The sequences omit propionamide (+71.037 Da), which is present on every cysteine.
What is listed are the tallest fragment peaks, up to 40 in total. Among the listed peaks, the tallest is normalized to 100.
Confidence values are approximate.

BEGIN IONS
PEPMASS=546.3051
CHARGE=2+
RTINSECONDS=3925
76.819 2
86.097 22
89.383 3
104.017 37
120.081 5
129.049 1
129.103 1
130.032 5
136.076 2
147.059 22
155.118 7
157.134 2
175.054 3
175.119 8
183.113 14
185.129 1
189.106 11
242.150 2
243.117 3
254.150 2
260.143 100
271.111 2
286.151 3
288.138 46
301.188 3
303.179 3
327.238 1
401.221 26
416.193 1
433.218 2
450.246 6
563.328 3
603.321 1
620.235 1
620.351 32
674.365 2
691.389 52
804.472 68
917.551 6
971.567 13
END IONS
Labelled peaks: 175.12 (y1), 303.18 (y2), 450.25 (y3), 563.33 (y4), 620.35 (y5), 691.39 (y6), 804.47 (y7), 917.55 (y8), 288.14 (b2), 401.22 (b3), 286.15 (y2-17), 433.22 (y3-17), 603.32 (y5-17), 674.37 (y6-17), 147.06 (a1), 260.14 (a2), 157.13 (int. LA-28), 185.13 (int. LA), 242.15 (int. LAG), 86.10 (imm L/I), 120.08 (imm F)
Putative IDs:
* CLLAGLFQR: confident, 99%
Calculated monoisotopic mass: 1090.5957 Da | Error: -0.1 ppm | Matched intensity: 79% | Bond coverage: 8 of 8 | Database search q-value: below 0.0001 | Observed mass: 1090.596 Da | Stretches of unproven order: none

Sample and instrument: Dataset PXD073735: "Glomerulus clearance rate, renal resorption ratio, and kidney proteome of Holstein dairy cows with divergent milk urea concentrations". organism=Bos taurus. Experimental condition: strain: German Holstein; material: kidney cortex and medulla; medium: total mixed ration, 15% crude protein. The digesting enzyme was trypsin. Instrument | Q Exactive HF.